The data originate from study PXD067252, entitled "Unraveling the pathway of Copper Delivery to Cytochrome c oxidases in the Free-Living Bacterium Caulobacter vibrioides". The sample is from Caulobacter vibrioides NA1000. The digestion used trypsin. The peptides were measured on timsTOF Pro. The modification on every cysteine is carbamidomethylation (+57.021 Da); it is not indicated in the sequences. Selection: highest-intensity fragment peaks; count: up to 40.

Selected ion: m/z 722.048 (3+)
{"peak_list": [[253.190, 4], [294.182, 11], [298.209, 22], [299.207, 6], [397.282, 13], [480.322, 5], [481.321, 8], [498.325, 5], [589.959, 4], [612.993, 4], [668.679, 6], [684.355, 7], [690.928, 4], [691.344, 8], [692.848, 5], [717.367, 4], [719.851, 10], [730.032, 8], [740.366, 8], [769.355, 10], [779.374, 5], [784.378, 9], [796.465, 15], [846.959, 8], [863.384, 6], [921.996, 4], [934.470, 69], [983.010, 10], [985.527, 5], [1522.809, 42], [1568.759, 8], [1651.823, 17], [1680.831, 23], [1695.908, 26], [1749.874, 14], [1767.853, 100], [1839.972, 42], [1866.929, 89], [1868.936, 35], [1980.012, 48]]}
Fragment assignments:
- 294.182: y2
- 298.209: b3
- 397.282: b4
- 691.344: y11²⁺
- 719.851: y12²⁺
- 784.378: y13²⁺
- 985.527: b10-H2O
- 1680.831: y14
- 1767.853: y15
- 1866.929: y16
- 1980.012: y17
ID: ALIVSLEGGYRPEIEQDFK - 90%
Intensity explained: 46%; Bond coverage: 8 of 18; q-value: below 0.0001; Protein match: Undecaprenyl-phosphomannose:protein mannosyltransferase (CCNA_00209, A0A0H3C413); Species: Caulobacter vibrioides; Precursor neutral mass: 2163.122 Da; Stretches of unproven order: A1-L2, G9-D17, F18-K19